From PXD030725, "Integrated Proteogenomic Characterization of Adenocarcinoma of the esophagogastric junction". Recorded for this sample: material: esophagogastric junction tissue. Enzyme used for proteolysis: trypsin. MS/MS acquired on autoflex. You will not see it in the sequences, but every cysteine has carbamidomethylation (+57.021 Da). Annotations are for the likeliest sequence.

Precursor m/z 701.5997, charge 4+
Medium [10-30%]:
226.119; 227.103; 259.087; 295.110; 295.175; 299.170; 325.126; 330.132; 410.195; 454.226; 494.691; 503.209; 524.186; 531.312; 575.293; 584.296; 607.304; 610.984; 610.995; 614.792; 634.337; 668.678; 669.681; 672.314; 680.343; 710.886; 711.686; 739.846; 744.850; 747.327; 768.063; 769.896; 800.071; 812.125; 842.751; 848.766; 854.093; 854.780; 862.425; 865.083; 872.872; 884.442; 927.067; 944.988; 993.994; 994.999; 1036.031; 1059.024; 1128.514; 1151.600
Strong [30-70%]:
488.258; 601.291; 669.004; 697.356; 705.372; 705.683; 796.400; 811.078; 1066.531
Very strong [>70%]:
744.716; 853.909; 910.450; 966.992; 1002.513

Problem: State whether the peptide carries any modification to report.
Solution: Nope.

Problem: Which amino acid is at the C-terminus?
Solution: Arginine, R.

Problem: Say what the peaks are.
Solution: 862.425: y7 | 488.258: y8^2 +L | 739.846: y12^2 | 796.400: y13^2 +L | 853.909: y14^2 +D | 910.450: y15^2 +I | 607.304: y15^3 | 966.992: y16^2 +L | 1002.513: y17^2 +A | 668.678: y17^3 | 1066.531: y18^2 +Q | 1151.600: y20^2 +AV | 768.063: y20^3 | 811.078: y21^3 +E | 854.093: y22^3 +E | 672.314: b7 | 993.994: y17-NH3^2 | 226.119: b3-H2O | 697.356: p-NH3^4 | 299.170: int(AVQ) | 330.132: int(EEA)

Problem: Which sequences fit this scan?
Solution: GSVEEAVQALIDLHNHDLGENHHLR - firm, 99%